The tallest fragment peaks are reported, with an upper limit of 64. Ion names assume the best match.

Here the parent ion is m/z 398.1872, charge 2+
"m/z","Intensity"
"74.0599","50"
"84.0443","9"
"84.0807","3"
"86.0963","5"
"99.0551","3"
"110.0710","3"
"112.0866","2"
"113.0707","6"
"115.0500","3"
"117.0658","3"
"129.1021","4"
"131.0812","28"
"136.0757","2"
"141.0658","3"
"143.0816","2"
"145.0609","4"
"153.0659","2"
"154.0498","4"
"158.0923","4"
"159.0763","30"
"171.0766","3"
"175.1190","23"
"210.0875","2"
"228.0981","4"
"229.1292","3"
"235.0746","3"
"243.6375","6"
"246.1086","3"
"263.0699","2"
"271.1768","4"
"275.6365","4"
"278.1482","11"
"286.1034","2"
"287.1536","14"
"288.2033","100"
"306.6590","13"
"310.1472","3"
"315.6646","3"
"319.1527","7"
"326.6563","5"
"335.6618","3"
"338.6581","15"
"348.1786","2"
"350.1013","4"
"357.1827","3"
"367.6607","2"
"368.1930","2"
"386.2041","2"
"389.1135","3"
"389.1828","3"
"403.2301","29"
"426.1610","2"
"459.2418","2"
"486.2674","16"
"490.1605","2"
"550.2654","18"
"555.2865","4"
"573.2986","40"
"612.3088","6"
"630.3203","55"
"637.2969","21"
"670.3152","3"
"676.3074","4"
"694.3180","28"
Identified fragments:
175.12  y1 +R
288.20  y2 +L
403.23  y3 +D
550.27  y4 +M[Oxidation]
275.64  y4(2+)
637.30  y5 +S
319.15  y5(2+)
694.32  y6 +G
159.08  b2 +TG
246.11  b3 +S
158.09  y1-NH3
271.18  y2-NH3
386.20  y3-NH3
486.27  y4-CH4SO
243.64  y4-CH4SO(2+)
573.30  y5-CH4SO
287.15  y5-CH4SO(2+)
310.15  y5-H2O(2+)
630.32  y6-CH4SO
676.31  y6-H2O
338.66  y6-H2O(2+)
141.07  b2-H2O
228.10  b3-H2O
490.16  b5-H2O
74.06  a1
131.08  a2
389.18  p-H2O(2+)
117.07  internal-GS-CO
145.06  internal-GS
235.07  internal-SM[Oxidation]
263.07  internal-M[Oxidation]D
350.10  internal-SM[Oxidation]D
86.10  imm L/I
112.09  imm R-NH3
Suggested sequence: TGSM[Oxidation]DLR
Assignment confidence: 0.99
Other possibilities: none in contention
Chemical formula: C30H54N10O13S
Calculated mass: 794.3593 Da
Error: +0.7 ppm
Explained intensity: 83%
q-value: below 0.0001
Neutral mass: 794.360 Da
Residues the ladder does not order: none

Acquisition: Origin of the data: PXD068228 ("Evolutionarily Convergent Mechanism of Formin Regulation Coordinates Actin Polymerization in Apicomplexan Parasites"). The material is from Toxoplasma gondii ME49. Experimental condition: strain: ME49; extract: in-gel tryptic digest. Enzymatic digestion was performed using trypsin. Instrument of acquisition: Orbitrap Eclipse.